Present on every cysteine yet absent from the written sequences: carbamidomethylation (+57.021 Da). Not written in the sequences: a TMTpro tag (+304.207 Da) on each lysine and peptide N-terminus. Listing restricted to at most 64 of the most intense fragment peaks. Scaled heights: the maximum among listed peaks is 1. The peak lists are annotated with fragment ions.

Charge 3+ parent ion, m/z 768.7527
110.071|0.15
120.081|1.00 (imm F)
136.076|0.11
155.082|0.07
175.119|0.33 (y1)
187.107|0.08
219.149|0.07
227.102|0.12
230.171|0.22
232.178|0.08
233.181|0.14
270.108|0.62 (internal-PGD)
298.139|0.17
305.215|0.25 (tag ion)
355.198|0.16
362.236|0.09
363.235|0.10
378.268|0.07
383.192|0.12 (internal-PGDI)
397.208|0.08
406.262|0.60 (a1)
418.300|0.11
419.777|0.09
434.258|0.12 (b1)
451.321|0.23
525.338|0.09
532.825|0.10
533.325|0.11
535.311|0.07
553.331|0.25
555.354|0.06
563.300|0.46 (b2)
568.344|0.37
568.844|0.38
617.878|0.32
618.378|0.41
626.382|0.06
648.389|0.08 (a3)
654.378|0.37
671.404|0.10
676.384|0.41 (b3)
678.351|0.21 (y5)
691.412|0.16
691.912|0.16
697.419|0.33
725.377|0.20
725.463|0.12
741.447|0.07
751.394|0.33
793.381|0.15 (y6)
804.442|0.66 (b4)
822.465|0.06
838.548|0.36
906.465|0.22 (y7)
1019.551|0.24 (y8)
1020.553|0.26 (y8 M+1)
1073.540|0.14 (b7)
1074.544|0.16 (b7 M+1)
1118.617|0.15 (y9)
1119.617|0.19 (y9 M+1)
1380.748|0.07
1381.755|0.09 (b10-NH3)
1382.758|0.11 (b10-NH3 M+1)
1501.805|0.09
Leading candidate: EEIQPGDIVIIDQFIDR
How sure: confident, 99%
Not ruled out: nothing close
Elemental formula: C97[13C]7H167N23[15N]2O33 | Theoretical neutral mass: 2303.2334 Da | Precursor mass error: +1.3 ppm | Explained intensity: 49% | Backbone bonds with an ion: 11 of 16

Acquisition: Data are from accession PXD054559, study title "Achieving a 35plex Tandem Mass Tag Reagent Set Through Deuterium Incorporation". The material is from Homo sapiens. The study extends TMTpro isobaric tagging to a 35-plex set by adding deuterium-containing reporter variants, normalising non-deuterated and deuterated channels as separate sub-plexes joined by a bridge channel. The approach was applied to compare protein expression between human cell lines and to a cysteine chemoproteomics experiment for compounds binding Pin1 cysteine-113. Sample conditions: material: cells. The protease used was trypsin. Fragmentation | HCD.